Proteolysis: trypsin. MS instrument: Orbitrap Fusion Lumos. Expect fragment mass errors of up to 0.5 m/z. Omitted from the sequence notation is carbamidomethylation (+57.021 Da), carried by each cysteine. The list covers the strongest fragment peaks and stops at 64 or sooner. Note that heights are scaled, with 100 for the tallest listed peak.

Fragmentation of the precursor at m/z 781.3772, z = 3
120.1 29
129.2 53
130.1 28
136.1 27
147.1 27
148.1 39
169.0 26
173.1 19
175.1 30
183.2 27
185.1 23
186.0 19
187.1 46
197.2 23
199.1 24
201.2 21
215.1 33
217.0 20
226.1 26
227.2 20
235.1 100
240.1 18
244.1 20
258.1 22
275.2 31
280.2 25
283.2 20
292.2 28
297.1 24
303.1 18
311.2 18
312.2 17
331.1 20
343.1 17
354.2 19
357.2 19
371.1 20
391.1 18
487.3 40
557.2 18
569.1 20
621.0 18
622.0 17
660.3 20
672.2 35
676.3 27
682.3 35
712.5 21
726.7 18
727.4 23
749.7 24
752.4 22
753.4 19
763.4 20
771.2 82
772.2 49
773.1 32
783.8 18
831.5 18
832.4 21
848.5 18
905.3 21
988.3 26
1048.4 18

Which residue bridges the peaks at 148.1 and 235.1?
The observed gap, 87.0, agrees with the residue mass of serine (S), 87.0.

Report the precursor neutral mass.
First m/z − 1.00728, then × 3: 2341.110 Da.

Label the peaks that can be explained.
| m/z | ion |
|---|---|
| 148.1 | y1+ +E |
| 235.1 | y2+ +S |
| 292.2 | b3+ +SGM[Oxidation] |
| 215.1 | b4++ +H |
| 557.2 | b5+ +Q |
| 672.2 | b6+ +D |
| 771.2 | b7+ +V |
| 621.0 | b11++ |
| 772.2 | b7+ iso1 |

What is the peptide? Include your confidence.
  SGM[Oxidation]HQDVPKEDVIIENVTVSE (confidence 99%)

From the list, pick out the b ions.
b3, b4, b5, b6, b7 and b11.

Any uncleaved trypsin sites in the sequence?
Cleavage was missed after K9, for a total of 1.

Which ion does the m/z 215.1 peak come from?
Identity of m/z 215.1: b4++ - the first 4 residues (SGMH), charge 2+.

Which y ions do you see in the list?
y1 and y2.